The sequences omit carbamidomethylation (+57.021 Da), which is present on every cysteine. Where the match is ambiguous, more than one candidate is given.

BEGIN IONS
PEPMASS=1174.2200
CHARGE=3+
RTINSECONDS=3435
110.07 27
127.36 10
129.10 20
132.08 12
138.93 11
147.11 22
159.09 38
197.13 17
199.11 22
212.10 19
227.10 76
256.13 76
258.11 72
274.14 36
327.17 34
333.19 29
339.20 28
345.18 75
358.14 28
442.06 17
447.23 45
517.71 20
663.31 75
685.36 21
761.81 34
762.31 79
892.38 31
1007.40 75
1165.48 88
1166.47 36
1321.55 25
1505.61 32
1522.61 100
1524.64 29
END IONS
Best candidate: SSVAVWSGVNVAGVSLQELNPEMGTDNDSENWK at M+1 (0.85)
Mods: none; Elemental formula: C150H231N41O55S; Calculated mass: 3518.6260 Da; Measured neutral mass: 3519.638 Da (M+1 peak)
Peak annotations:
1522.61	y13
1165.48	y10
762.31	y13 2+ iso1
256.13	b3-H2O
227.10	internal PE
663.31	y5
1007.40	y8
345.18	b4
258.11	internal QE
447.23	y3
159.09	immonium W
274.14	b3
327.17	b4-H2O
761.81	y13 2+
892.38	y7
333.19	y2
147.11	y1
199.11	internal PE-CO
129.10	y1-H2O
212.10	internal NP

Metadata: The biological material was derived from Homo sapiens. The experiment used HCD for fragmentation.